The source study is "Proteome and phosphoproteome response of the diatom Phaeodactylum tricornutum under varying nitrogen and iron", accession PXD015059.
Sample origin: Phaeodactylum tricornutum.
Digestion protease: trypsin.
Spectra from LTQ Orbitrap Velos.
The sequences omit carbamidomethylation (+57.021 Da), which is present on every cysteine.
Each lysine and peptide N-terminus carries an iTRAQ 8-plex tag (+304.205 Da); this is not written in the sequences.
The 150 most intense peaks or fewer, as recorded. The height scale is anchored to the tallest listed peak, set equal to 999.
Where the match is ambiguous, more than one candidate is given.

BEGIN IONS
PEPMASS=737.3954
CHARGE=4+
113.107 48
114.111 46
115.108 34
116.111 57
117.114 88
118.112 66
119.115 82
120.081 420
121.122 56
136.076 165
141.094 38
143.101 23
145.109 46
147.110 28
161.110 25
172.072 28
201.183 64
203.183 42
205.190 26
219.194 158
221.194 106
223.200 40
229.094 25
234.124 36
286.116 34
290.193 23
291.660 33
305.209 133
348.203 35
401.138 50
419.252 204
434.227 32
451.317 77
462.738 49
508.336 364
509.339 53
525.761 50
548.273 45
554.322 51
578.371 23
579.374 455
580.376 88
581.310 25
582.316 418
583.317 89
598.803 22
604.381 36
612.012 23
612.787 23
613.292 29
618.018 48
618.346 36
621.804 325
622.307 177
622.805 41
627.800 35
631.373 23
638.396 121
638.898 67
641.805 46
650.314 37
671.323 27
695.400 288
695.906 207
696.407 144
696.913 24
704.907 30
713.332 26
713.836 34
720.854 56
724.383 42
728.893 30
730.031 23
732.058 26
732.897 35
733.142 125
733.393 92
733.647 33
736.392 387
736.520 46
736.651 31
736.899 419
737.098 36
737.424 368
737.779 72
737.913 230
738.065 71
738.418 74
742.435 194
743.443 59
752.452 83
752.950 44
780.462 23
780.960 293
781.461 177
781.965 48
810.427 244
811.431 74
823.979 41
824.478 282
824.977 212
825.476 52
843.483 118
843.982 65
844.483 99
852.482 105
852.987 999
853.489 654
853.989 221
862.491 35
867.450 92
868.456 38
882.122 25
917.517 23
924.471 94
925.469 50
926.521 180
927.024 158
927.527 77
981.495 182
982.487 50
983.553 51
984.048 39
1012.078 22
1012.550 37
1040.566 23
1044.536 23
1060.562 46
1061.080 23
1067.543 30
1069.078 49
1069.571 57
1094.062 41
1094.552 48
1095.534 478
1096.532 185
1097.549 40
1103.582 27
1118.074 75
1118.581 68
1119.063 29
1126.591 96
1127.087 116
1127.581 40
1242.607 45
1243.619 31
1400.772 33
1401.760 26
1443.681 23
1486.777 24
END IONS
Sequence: NYIDGGGNFGSGLDKTYAGK
Conf.: 99%
Modifications: only the fixed ones
Elemental formula: C110[13C]21H204N33[15N]3O40
Monoisotopic mass: 2945.5651 Da
Error: -4.3 ppm
Explained intensity: 66%
Bond coverage: 18 of 19
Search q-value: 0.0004
Protein: Transketolase (PTTT1_LOCUS46362, A0A8J9SVE5)
Species: Phaeodactylum tricornutum
Stretches of unproven order: L13-D14
Peak identities: 113.107 is tag reporter, 114.111 is tag reporter, 115.108 is tag reporter, 116.111 is tag reporter, 117.114 is tag reporter, 118.112 is tag reporter, 119.115 is tag reporter, 121.122 is tag reporter, 136.076 is immonium Y, 172.072 is int. GN, 229.094 is int. GGN, 286.116 is int. GGGN, 290.193 is y_3^2+, 305.209 is tag ion, 419.252 is b_1, 451.317 is y_1, 508.336 is y_2, 509.339 is y_2 iso1, 554.322 is a_2, 579.374 is y_3, 580.376 is y_3 iso1, 582.316 is b_2, 583.317 is b_2 iso1, 618.018 is y_12^3+, 638.396 is y_6^2+, 638.898 is y_6^2+ iso1, 695.400 is b_3, 696.407 is b_3 iso1, 732.897 is precursor-18^4+, 733.142 is precursor-17^4+, 733.393 is precursor-17^4+ iso1, 733.647 is precursor-17^4+ iso2, 742.435 is y_4, 743.443 is y_4 iso1, 752.452 is y_8^2+, 752.950 is y_8^2+ iso1, 780.960 is y_9^2+, 781.461 is y_9^2+ iso1, 781.965 is y_9^2+ iso2, 810.427 is b_4, 811.431 is b_4 iso1, 824.478 is y_10^2+, 824.977 is y_10^2+ iso1, 825.476 is y_10^2+ iso2, 843.483 is y_5, 844.483 is y_5 iso1, 852.987 is y_11^2+, 853.489 is y_11^2+ iso1, 853.989 is y_11^2+ iso2, 867.450 is b_5, 868.456 is b_5 iso1, 917.517 is y_12-18^2+, 924.471 is b_6, 925.469 is b_6 iso1, 926.521 is y_12^2+, 927.024 is y_12^2+ iso1, 927.527 is y_12^2+ iso2, 981.495 is b_7, 983.553 is y_13^2+, 984.048 is y_13^2+ iso1, 1040.566 is y_15^2+, 1060.562 is y_16-17^2+, 1067.543 is a_8, 1069.078 is y_16^2+, 1069.571 is y_16^2+ iso1, 1094.062 is b_16-18^2+, 1095.534 is b_8, 1096.532 is b_8 iso1, 1118.074 is y_17-17^2+, 1118.581 is y_17-17^2+ iso1, 1126.591 is y_17^2+, 1127.087 is y_17^2+ iso1, 1127.581 is y_17^2+ iso2, 1242.607 is b_9, 1243.619 is b_9 iso1, 1443.681 is b_12